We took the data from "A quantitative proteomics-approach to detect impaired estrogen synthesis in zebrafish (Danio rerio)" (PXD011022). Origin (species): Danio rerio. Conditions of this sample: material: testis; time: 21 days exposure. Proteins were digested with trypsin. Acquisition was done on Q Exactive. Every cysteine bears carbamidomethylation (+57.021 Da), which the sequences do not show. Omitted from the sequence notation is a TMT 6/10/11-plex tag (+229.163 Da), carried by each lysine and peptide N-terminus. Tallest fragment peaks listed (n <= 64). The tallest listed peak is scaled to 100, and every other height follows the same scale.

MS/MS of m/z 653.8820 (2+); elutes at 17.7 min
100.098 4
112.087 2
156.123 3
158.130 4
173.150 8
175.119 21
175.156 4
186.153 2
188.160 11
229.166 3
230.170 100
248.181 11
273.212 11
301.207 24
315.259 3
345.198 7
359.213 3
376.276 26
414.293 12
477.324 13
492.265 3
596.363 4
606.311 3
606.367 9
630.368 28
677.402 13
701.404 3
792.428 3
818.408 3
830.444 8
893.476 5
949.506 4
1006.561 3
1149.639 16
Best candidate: ALTDAETK [99%]
Formula: C51[13C]8H101N11[15N]2O19 | Calculated mass: 1305.7546 Da | Precursor mass error: -3.9 ppm | Explained intensity: 69% | Cleavages seen: 7 of 7 | Neutral mass: 1305.749 Da
Peaks accounted for: intact tag = 230.170; a1 = 273.212; b1 = 301.207; y1 = 376.276; b2 = 414.293; y2 = 477.324; y3 = 606.367; b4 = 630.368; y4 = 677.402; b5 = 701.404; y5 = 792.428; b6 = 830.444; y6 = 893.476; y7 = 1006.561